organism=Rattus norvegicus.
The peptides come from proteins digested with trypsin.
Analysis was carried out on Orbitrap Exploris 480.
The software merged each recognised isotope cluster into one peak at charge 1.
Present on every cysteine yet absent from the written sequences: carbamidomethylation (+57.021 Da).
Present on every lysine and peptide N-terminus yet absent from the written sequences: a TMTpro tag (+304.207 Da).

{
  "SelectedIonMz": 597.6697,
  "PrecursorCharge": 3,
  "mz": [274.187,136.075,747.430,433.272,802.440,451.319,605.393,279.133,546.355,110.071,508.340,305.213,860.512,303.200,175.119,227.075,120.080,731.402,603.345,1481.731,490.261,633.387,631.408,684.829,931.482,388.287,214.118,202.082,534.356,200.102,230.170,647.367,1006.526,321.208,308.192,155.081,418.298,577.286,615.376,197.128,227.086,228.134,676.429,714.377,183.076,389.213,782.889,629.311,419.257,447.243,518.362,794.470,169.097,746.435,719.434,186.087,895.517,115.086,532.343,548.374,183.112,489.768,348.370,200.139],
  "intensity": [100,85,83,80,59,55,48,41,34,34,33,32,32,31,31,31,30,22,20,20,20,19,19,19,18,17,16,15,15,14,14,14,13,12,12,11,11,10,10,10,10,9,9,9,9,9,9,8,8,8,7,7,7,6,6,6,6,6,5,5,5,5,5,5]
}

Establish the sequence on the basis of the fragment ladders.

Given a precursor m/z of 597.6697 and a charge of 3+, the neutral mass equals 1789.987 Da.

Reading from the C-terminal end, the y series starts at water plus a proton (19.018):
y1 175.119: +156.101 = R
y2 274.187: +99.068 = V
y3 389.213: +115.026 = D
y4 490.261: +101.048 = T
y5 603.345: +113.084 = L/I
y6 731.402: +128.057 = Q
y7 802.440: +71.038 = A
y8 931.482: +129.042 = E
From the end of the y ladder to the whole peptide (MH+): 859.51 = a gap, not read here

The b ladder begins at 1.007 (a proton) and is read from the N-terminus:
b1 433.272: +432.265 = Q with the terminal +304.21
b2 546.355: +113.083 = L/I
b3 633.387: +87.032 = S
b4 747.430: +114.043 = N
b5 860.512: +113.082 = L/I

QISNLEAQITDVR, calculated mass 1789.986 Da, is the peptide that was matched. The ladders do not distinguish L from I.

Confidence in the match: 99%
Fragment matches: y1 175.119 | internal-AQ 200.102 | internal-NL-CO 200.139 | internal-SN 202.082 | internal-NL 228.134 | y2 274.187 | whole tag 305.213 | y3 389.213 | b1 433.272 | y4 490.261 | a2 518.362 | b2 546.355 | y5 603.345 | a3 605.393 | b3-H2O 615.376 | b3 633.387 | y6-NH3 714.377 | a4 719.434 | y6 731.402 | b4 747.430 | y7 802.440 | b5 860.512 | y8 931.482